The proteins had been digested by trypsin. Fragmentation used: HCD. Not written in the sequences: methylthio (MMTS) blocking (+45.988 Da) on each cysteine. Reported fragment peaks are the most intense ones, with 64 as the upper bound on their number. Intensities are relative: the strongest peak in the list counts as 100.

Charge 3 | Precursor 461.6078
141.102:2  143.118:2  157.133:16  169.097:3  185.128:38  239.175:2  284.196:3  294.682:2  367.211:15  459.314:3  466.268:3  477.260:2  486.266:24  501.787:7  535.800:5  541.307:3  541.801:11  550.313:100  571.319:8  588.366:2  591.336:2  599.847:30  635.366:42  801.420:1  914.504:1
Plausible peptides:
* IAVPALTEERRK [confident]
PTMs: none | Formula: C60H107N19O18 | Calculated mass: 1381.8041 Da | Explained intensity: 86% | Observed mass: 1381.802 Da | Order not shown by the fragments: L6-E8, R10-K12
Ions assigned:
141.102:2[int(PA-CO)]  143.118:2[?]  157.133:16[a2]  169.097:3[int(PA)]  185.128:38[b2]  239.175:2[?]  284.196:3[b3]  294.682:2[y4^2]  367.211:15[y9^3]  459.314:3[y3]  466.268:3[y7^2]  477.260:2[?]  486.266:24[?]  501.787:7[y8^2]  535.800:5[?]  541.307:3[y9-H2O^2]  541.801:11[y9-NH3^2]  550.313:100[y9^2]  571.319:8[?]  588.366:2[?]  591.336:2[y10-NH3^2]  599.847:30[y10^2]  635.366:42[y11^2]  801.420:1[y6-NH3]  914.504:1[y7-NH3]